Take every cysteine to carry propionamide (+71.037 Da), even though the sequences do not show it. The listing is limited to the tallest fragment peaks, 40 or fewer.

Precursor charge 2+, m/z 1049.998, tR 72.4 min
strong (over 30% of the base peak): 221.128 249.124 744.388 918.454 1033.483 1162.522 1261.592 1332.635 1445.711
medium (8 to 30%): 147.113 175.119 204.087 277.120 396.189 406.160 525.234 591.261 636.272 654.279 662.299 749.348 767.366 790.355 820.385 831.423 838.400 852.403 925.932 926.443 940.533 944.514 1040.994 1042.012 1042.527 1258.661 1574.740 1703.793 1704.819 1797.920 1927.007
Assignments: 147.11 y(1), 591.26 y(5), 662.30 y(6), 790.36 y(7), 918.45 y(8), 1033.48 y(9), 1162.52 y(10), 1261.59 y(11), 1332.64 y(12), 1445.71 y(13), 1574.74 y(14), 1703.79 y(15), 852.40 y(15)^2, 925.93 y(16)^2, 249.12 b(2), 396.19 b(3), 525.23 b(4), 654.28 b(5), 767.37 b(6), 838.40 b(7), 636.27 b(5)-H2O, 749.35 b(6)-H2O, 820.39 b(7)-H2O, 221.13 a(2), 1040.99 prec-H2O^2, 277.12 int FE, 406.16 int FEE
Top candidate: TFFEELAVEDKQAGEEEK
P(correct): 99%
Mods: none
Formula: C92H139N21O35
Theoretical neutral mass: 2097.9742 Da
Matched intensity: 75%
Bond coverage: 13 of 17
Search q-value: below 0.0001
Taxon: Homo sapiens
Observed mass: 2097.981 Da

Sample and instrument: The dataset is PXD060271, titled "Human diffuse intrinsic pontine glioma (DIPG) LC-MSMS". Sample from Homo sapiens. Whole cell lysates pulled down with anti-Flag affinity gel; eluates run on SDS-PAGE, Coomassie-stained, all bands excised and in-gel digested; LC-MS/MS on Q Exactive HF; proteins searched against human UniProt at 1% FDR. The sample was digested using trypsin. For these measurements the instrument was Q Exactive HF and fragmentation was done by HCD.